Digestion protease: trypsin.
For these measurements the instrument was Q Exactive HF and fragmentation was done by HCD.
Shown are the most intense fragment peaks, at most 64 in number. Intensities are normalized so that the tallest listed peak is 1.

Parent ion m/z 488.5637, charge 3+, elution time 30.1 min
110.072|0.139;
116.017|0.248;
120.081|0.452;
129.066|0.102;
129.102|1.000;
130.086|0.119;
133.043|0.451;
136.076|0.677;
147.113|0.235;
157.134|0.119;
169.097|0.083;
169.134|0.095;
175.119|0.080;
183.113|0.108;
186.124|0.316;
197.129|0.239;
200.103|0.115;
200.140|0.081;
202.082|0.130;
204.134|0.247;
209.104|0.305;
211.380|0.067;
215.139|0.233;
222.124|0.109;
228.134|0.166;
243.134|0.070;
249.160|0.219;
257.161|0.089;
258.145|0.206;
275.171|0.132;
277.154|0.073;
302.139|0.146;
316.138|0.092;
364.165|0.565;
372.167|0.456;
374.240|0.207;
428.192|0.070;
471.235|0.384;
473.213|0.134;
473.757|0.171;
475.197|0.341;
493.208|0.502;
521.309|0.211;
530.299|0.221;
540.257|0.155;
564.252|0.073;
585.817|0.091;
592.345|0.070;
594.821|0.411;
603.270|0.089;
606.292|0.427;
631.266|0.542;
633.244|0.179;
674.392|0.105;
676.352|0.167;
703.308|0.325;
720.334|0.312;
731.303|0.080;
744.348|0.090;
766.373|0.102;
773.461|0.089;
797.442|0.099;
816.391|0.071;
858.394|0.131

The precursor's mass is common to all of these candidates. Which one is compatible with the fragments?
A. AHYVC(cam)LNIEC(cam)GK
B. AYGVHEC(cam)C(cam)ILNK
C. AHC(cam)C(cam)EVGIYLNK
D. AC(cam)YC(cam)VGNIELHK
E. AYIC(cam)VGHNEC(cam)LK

Candidate A: AHYVC(cam)LNIEC(cam)GK. Matched ions (b and y): 13 for A, 2 for B, 3 for C, 1 for D and 1 for E.

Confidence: 0.99
Fragment matches: 129.102 y(1)-H2O+, 136.076 imm(Y), 364.165 y(3)+, 631.266 b(5)+, 493.208 y(4)+, 372.167 b(3)+, 133.043 imm(C(cam)), 606.292 y(5)+, 471.235 b(4)+, 475.197 y(4)-H2O+, 703.308 y(6)-NH3+, 186.124 y(2)-H2O+, 720.334 y(6)+, 209.104 b(2)+, 204.134 y(2)+, 147.113 y(1)+, 215.139 internal IE-CO, 228.134 internal LN, 110.072 imm(H), 858.394 b(7)+, 130.086 y(1)-NH3+, 316.138 b(5)++, 744.348 b(6)+, 603.270 a(5)+, 200.140 internal LN-CO, 816.391 y(7)-NH3+, 243.134 internal IE